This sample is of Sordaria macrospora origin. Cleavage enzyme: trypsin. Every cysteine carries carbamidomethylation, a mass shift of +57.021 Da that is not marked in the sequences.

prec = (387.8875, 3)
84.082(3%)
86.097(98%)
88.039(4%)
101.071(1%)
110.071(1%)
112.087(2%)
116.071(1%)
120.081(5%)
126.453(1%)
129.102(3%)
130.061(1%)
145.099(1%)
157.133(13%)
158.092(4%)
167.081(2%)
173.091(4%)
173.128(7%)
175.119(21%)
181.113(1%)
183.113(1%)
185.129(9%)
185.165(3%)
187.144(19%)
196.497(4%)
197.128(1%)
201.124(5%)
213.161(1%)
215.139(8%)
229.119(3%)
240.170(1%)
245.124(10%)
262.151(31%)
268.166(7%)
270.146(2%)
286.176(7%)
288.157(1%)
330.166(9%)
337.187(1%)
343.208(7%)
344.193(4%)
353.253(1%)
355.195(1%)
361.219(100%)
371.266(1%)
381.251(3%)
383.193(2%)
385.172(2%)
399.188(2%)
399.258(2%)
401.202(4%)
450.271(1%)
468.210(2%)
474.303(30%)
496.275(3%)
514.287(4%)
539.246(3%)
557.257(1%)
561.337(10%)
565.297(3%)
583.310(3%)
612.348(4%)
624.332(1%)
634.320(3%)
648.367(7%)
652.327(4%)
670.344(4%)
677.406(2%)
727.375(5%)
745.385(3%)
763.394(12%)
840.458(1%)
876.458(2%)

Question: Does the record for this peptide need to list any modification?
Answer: The answer is no.

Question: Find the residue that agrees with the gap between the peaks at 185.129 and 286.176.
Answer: It works out to 101.047, which fits threonine (T) (residue mass 101.048).

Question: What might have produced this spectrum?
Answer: LATLDSSIVSR (very strong)

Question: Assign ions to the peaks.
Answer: y1 +R = 175.119 | y2 +S = 262.151 | y3 +V = 361.219 | y3^2 = 181.113 | y4 +I = 474.303 | y5 +S = 561.337 | y6 +S = 648.367 | y7 +D = 763.394 | b2 +LA = 185.129 | b3 +T = 286.176 | b4 +L = 399.258 | b5 +D = 514.287 | y1-17 = 158.092 | y2-17 = 245.124 | y3-18 = 343.208 | y3-17 = 344.193 | y7-18 = 745.385 | b3-18 = 268.166 | b4-18 = 381.251 | b5-18 = 496.275 | b6-18 = 583.310 | b7-18 = 670.344 | a2 = 157.133 | a4 = 371.266 | internal AT-28 = 145.099 | internal AT = 173.091 | internal SI-28 = 173.128 | internal SI-18 = 183.113 | internal IV-28 = 185.165 | internal TL-28 = 187.144 | internal TL-18 = 197.128 | internal SI = 201.124 | internal IV = 213.161 | internal TL = 215.139 | internal LD = 229.119 | internal SSI-18 = 270.146 | internal SSI = 288.157 | internal TLD = 330.166 | internal ATLD = 401.202 | immonium L/I = 86.097 | immonium D = 88.039 | immonium R-17 = 112.087